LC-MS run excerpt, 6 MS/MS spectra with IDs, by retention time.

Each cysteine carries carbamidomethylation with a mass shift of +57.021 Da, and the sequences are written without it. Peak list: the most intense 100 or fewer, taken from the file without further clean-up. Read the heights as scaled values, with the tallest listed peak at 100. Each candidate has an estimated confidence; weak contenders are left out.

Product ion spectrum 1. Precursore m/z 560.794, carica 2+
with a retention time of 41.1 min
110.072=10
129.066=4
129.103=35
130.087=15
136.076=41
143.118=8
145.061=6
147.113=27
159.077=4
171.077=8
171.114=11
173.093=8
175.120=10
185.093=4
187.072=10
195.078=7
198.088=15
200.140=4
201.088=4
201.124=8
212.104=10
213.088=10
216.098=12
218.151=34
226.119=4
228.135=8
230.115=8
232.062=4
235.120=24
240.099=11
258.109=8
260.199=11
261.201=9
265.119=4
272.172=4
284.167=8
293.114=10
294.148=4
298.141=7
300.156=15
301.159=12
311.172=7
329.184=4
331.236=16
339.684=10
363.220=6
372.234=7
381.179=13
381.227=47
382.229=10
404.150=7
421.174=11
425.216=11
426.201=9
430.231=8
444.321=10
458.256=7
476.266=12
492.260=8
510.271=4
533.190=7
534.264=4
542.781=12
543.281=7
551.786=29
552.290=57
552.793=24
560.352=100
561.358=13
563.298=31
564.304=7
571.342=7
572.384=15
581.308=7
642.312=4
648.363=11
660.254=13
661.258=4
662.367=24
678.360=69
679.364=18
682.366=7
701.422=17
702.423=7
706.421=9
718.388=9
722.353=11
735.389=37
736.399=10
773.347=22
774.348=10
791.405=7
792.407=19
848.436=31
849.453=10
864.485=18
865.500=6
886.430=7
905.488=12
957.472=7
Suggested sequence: QSINPAEPHK
Assignment confidence: near certain
Mods: none
Matched peaks:
immonium H 110.072
y1-H2O 129.103
y1-NH3 130.087
y1 147.113
b2-H2O 198.088
b2 216.098
internal-PAE 298.141
b3-H2O 311.172
b3 329.184
y6++ 339.684
y3 381.227
y3 iso1 382.229
b4-H2O 425.216
b4-NH3 426.201
y4-H2O 492.260
y4 510.271
precursor-H2O++ 551.786
y5-H2O 563.298
y5-H2O iso1 564.304
y5 581.308
y6 678.360
y6 iso1 679.364
b7-H2O 722.353
y7 792.407
y8 905.488

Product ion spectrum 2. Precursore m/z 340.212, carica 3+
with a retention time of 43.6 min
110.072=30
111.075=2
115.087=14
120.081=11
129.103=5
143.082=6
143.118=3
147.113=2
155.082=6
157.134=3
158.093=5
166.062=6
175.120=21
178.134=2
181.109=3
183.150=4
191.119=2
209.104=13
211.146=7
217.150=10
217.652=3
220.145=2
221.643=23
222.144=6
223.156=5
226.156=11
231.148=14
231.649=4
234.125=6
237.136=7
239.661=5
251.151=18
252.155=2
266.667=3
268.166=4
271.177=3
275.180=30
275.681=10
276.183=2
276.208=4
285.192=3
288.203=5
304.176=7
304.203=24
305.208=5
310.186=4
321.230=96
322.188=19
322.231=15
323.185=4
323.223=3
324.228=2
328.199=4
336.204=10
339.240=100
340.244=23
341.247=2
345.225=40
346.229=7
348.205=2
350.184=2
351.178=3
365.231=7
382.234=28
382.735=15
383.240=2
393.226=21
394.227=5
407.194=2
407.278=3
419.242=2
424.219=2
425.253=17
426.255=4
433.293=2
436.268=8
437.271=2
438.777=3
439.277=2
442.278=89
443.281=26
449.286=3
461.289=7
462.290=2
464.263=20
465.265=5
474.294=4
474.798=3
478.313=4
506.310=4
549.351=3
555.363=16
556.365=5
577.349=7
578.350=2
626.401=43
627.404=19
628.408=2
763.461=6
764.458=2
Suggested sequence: AALHALPGLR
Assignment confidence: near certain
Mods: none
Matched peaks:
immonium H 110.072
immonium H iso1 111.075
a2 115.087
b2 143.082
internal-PG 155.082
y1-NH3 158.093
y1 175.120
internal-HA-CO 181.109
internal-LP-CO 183.150
internal-HA 209.104
internal-LP 211.146
y4++ 221.643
y4++ iso1 222.144
internal-LH-CO 223.156
internal-LH 251.151
internal-LH iso1 252.155
internal-LPG 268.166
y2-NH3 271.177
y2 288.203
internal-ALH 322.188
y3-NH3 328.199
y3 345.225
y3 iso1 346.229
a4 365.231
y7++ 382.234
y7++ iso1 382.735
y7++ iso2 383.240
b4 393.226
b4 iso1 394.227
internal-HALP 419.242
y4-NH3 425.253
y4-NH3 iso1 426.255
a5 436.268
a5 iso1 437.271
y8++ 438.777
y8++ iso1 439.277
y4 442.278
y4 iso1 443.281
b5 464.263
b5 iso1 465.265
y9++ 474.294
y9++ iso1 474.798
a6 549.351
y5 555.363
y5 iso1 556.365
b6 577.349
b6 iso1 578.350
y6 626.401
y6 iso1 627.404
y6 iso2 628.408
y7 763.461
y7 iso1 764.458

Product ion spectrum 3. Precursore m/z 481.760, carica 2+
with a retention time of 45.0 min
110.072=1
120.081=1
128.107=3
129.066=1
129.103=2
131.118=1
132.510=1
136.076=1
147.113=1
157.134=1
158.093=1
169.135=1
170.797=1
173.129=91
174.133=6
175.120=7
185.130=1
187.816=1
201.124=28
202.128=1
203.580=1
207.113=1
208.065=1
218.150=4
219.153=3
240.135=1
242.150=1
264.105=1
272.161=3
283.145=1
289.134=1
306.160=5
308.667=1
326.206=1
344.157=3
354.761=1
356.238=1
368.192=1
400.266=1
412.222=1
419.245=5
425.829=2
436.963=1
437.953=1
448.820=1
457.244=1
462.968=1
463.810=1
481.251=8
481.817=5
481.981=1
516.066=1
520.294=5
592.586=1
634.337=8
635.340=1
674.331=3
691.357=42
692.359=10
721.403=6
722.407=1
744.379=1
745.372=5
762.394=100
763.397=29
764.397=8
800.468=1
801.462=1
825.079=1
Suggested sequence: SLAGNTIMR
Assignment confidence: near certain
Mods: none
Matched peaks:
internal-AG 129.066
internal-LA-CO 157.134
y1-NH3 158.093
a2 173.129
a2 iso1 174.133
y1 175.120
internal-LA 185.130
b2 201.124
b2 iso1 202.128
internal-LAG 242.150
b3 272.161
y2-NH3 289.134
y2 306.160
y5-H2O++ 308.667
internal-AGNT 344.157
y3 419.245
y4 520.294
y5 634.337
y5 iso1 635.340
y6-NH3 674.331
y6 691.357
y6 iso1 692.359
y7-H2O 744.379
y7-NH3 745.372
y7 762.394
y7 iso1 763.397
y7 iso2 764.397

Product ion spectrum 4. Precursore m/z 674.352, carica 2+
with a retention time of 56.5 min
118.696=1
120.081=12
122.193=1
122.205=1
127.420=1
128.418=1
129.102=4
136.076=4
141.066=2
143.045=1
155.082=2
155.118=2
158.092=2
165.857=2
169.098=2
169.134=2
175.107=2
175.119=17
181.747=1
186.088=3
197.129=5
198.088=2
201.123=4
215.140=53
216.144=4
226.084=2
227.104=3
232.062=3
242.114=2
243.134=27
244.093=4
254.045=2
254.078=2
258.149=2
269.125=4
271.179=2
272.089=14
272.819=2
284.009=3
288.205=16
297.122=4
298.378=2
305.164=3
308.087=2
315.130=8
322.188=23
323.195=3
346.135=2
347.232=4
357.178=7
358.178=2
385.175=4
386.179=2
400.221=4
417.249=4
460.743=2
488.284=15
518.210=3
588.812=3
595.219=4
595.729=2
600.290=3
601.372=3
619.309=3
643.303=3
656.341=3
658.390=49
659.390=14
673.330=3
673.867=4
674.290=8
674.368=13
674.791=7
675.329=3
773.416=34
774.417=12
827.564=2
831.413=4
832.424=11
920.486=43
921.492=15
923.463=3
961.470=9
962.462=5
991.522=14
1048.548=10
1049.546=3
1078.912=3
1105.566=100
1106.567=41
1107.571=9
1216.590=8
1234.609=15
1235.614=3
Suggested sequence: IEGGAFDGLAELR
Assignment confidence: near certain
Mods: none
Matched peaks:
immonium F 120.081
y1-NH3 158.092
y1 175.119
internal-GGA 186.088
a2 215.140
a2 iso1 216.144
internal-EGG-H2O 226.084
b2 243.134
internal-EGG 244.093
y2-NH3 271.179
y2 288.205
internal-EGGA 315.130
b4 357.178
b4 iso1 358.178
y3-NH3 400.221
y3 417.249
y8++ 460.743
y4 488.284
y5 601.372
y6 658.390
y6 iso1 659.390
y7 773.416
y7 iso1 774.417
y8 920.486
y8 iso1 921.492
y9 991.522
y10 1048.548
y10 iso1 1049.546
y11 1105.566
y11 iso1 1106.567
y11 iso2 1107.571
y12-H2O 1216.590
y12 1234.609
y12 iso1 1235.614

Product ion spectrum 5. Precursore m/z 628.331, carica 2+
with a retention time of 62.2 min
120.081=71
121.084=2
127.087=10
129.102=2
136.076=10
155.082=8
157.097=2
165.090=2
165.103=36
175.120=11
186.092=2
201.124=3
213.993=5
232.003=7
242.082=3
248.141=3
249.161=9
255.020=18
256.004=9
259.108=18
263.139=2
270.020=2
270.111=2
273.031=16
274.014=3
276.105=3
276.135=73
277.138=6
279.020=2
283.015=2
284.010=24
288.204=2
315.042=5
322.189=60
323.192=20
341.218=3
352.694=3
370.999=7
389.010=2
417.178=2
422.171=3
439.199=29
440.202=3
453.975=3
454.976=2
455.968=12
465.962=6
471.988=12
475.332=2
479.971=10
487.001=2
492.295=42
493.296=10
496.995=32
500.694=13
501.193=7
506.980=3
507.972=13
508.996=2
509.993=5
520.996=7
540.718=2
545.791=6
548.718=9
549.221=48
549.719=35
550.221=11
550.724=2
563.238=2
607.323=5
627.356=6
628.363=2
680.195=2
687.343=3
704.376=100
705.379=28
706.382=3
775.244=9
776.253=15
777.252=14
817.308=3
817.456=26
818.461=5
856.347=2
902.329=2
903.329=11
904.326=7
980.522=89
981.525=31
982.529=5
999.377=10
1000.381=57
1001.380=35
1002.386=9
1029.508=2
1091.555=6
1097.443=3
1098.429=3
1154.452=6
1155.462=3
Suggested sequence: FQYLPDGFLR
Assignment confidence: near certain
Mods: none
Matched peaks:
immonium F 120.081
immonium F iso1 121.084
immonium Y 136.076
y1 175.120
a2 248.141
b2-NH3 259.108
internal-PDG 270.111
b2 276.135
b2 iso1 277.138
y2 288.204
y6++ 352.694
internal-PDGF 417.178
b3-NH3 422.171
b3 439.199
b3 iso1 440.202
y4 492.295
y4 iso1 493.296
y9-H2O++ 545.791
y5 607.323
y6-NH3 687.343
y6 704.376
y6 iso1 705.379
y6 iso2 706.382
y7 817.456
y7 iso1 818.461
y8 980.522
y8 iso1 981.525
y8 iso2 982.529
y9-NH3 1091.555

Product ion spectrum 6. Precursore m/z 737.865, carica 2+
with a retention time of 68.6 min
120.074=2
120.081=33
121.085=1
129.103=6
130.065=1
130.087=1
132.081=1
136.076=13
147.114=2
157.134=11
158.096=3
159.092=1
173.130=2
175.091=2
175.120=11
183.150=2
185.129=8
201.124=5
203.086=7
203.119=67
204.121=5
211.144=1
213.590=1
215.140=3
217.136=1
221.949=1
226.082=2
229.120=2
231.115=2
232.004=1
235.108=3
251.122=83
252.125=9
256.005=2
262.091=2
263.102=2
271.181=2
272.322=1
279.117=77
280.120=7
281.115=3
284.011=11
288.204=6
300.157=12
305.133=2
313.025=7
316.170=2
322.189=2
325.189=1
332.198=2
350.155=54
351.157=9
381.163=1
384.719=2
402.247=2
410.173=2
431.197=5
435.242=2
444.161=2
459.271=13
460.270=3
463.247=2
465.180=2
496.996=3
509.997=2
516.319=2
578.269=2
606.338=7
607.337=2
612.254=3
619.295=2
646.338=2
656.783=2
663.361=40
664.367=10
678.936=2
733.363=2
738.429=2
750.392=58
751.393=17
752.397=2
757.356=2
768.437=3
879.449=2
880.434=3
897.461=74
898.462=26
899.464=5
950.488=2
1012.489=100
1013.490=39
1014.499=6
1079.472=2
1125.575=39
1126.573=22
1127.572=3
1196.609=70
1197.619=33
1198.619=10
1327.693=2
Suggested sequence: FMALDFSGFGNLR
Assignment confidence: near certain
Mods: none
Matched peaks:
immonium F 120.081
immonium F iso1 121.085
internal-AL-CO 157.134
internal-MA-CO 175.091
y1 175.120
internal-AL 185.129
internal-LD-CO 201.124
internal-MA 203.086
internal-LD 229.120
internal-FS 235.108
a2 251.122
a2 iso1 252.125
internal-DF 263.102
y2-NH3 271.181
b2 279.117
b2 iso1 280.120
y2 288.204
internal-ALD 300.157
internal-MAL 316.170
b3 350.155
b3 iso1 351.157
y3 402.247
internal-MALD 431.197
y4 459.271
y4 iso1 460.270
b5 578.269
y5 606.338
y5 iso1 607.337
y6-NH3 646.338
y6 663.361
y6 iso1 664.367
y7-NH3 733.363
y7 750.392
y7 iso1 751.393
y7 iso2 752.397
y8-H2O 879.449
y8-NH3 880.434
y8 897.461
y8 iso1 898.462
y8 iso2 899.464
y9 1012.489
y9 iso1 1013.490
y9 iso2 1014.499
y10 1125.575
y10 iso1 1126.573
y10 iso2 1127.572
y11 1196.609
y11 iso1 1197.619
y11 iso2 1198.619

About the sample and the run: Biological source: Homo sapiens. MS/MS fragmentation: HCD.